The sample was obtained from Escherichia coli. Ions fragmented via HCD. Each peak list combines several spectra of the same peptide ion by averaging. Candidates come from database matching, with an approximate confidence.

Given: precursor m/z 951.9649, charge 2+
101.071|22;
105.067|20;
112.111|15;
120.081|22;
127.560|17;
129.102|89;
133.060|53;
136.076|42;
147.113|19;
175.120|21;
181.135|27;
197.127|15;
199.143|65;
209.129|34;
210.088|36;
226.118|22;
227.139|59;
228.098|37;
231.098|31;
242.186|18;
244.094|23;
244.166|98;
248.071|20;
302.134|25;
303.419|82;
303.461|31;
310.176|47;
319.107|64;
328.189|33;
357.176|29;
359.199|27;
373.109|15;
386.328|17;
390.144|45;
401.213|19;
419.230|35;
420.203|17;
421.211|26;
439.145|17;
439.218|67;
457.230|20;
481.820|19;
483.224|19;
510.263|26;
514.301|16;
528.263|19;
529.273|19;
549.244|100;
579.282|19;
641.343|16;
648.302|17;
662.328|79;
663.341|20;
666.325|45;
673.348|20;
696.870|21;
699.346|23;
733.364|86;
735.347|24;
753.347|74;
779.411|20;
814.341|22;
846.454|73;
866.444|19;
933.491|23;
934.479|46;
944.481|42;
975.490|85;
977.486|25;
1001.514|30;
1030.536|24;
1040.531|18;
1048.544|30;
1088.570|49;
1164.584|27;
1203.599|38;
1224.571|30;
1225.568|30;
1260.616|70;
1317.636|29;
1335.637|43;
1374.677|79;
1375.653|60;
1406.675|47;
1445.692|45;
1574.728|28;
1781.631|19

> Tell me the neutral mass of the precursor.
Neutral mass = 2 × (m/z − 1.00728) = 1901.915 Da.

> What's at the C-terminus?
Arginine, R.

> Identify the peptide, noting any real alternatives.
ALT[Carbamyl]EANGDIELAIENMR
Conf.: 0.99

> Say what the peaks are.
y1 = 175.120, int(IEN) = 357.176, y3 = 420.203, b5 = 529.273, y4 = 549.244, y5 = 662.328, y5 isotope = 663.341, y6 = 733.364, y7 = 846.454, y8 = 975.490, y9 = 1088.570, y10 = 1203.599, b12-NH3 = 1224.571, b12-NH3 isotope = 1225.568, y11 = 1260.616, y12 = 1374.677, y13 = 1445.692, y14 = 1574.728

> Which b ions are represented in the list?
b5.